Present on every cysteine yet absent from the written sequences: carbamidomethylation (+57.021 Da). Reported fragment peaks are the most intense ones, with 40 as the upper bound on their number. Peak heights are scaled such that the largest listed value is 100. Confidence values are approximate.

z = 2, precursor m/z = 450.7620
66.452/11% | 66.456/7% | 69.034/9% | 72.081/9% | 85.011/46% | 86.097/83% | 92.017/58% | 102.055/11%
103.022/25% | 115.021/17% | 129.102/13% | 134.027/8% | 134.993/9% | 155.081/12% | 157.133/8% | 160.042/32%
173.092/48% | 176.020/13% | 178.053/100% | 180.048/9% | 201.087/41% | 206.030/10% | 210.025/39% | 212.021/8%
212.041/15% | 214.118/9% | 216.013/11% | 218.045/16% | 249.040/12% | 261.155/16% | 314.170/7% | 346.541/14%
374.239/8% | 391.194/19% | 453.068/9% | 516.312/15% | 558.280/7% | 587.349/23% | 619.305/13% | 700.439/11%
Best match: AEIAAALNK (prob. 99%)
Monoisotopic mass: 899.5076 Da | Explained intensity: 34% | Precursor neutral mass: 899.509 Da | Order not shown by the fragments: A1-E2, N8-K9
Fragment ions:
imm. L/I 86.097
imm. E 102.055
y1-H2O 129.102
a2 173.092
b2 201.087
internal AAA 214.118
y2 261.155
b3 314.170
y3 374.239
y5 516.312
y6 587.349
y7 700.439

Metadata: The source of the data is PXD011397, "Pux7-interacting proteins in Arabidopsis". Organism of origin: Arabidopsis thaliana. Recorded for this sample: material: seedlings; medium: liquid GM medium; extract: GFP-Trap pull-down eluate. The digestion used trypsin. Instrument: Q Exactive, HCD.